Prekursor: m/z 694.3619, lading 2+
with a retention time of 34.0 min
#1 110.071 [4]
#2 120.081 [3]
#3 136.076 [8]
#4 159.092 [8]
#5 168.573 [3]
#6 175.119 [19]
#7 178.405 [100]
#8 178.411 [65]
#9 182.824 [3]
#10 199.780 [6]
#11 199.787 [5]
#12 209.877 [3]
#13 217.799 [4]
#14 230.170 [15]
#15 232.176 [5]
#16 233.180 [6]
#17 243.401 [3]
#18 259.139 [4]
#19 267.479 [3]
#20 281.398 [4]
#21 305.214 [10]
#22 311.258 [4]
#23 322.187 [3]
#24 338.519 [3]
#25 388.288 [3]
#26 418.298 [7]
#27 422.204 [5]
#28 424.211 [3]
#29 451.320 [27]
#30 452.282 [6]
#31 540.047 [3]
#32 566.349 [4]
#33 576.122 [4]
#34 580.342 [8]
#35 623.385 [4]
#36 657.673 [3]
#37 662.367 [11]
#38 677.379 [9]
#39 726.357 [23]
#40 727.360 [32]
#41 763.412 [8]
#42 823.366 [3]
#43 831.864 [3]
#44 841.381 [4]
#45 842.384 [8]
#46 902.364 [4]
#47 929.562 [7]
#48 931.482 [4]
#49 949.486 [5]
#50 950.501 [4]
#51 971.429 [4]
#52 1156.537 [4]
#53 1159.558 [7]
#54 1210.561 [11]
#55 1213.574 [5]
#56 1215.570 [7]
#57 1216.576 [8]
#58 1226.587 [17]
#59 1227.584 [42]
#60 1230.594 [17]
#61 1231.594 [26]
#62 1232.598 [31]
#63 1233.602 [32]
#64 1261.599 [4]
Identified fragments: {"175.119": "y(1) +R", "726.357": "y(5)", "841.381": "y(6) +D", "418.298": "b(1) +[TMTpro]-L", "662.367": "b(3) +ED", "763.412": "b(4) +T", "949.486": "b(5) +W", "259.139": "y(2)-17", "422.204": "y(3)-17", "823.366": "y(6)-18", "931.482": "b(5)-18", "136.076": "imm Y", "159.092": "imm W", "305.214": "cleaved tag"}
Proposed sequence: [TMTpro]-LEDTWYTR (99%)
Molecular formula: C57[13C]7H95N13[15N]2O19
Mass error: -0.8 ppm
Source protein: Anoctamin-10 (ANO10, Q9NW15)
Residues: 182-189
Neutral mass: 1386.709 Da
Stretches of unproven order: Y6-T7

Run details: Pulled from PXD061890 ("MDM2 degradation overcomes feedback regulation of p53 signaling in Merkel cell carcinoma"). Sample species: Homo sapiens. Enzyme used for proteolysis: trypsin. MS2 spectra: HCD, acquired on Orbitrap Fusion Lumos.